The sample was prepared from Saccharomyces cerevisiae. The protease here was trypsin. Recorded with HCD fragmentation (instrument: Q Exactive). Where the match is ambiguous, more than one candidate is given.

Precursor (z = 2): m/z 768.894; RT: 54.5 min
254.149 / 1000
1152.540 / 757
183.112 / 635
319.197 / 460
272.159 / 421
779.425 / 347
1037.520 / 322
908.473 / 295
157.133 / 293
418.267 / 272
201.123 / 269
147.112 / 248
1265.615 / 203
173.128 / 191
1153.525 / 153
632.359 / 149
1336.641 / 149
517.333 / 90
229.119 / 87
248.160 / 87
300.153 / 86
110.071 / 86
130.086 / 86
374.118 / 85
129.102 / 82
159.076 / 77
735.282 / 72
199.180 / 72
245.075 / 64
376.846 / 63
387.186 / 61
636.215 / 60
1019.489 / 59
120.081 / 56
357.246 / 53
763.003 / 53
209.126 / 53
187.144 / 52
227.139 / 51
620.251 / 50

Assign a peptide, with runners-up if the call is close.
LSALDEEFDVVATK (secure)

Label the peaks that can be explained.
immonium F = 120.081 | y1-H2O = 129.102 | y1-NH3 = 130.086 | y1 = 147.112 | internal SA = 159.076 | a2 = 173.128 | b2-H2O = 183.112 | b2 = 201.123 | internal LD = 229.119 | internal DE = 245.075 | y2 = 248.160 | b3-H2O = 254.149 | b3 = 272.159 | internal ALD = 300.153 | y3 = 319.197 | internal DEE = 374.118 | internal SALD = 387.186 | y4 = 418.267 | y5 = 517.333 | y6 = 632.359 | y7 = 779.425 | y8 = 908.473 | y9 = 1037.520 | y10 = 1152.540 | y11 = 1265.615

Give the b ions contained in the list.
b2 and b3.

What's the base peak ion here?
Peak m/z 254.149 -> b3-H2O: the first 3 residues (LSA), charge 1+ after loss of water.

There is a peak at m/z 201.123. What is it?
m/z 201.123, ion b2, the first 2 residues (LS), charge 1+.

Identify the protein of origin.
SWI5-dependent HO expression protein 2 (SHE2, P36068), residues 223 to 236.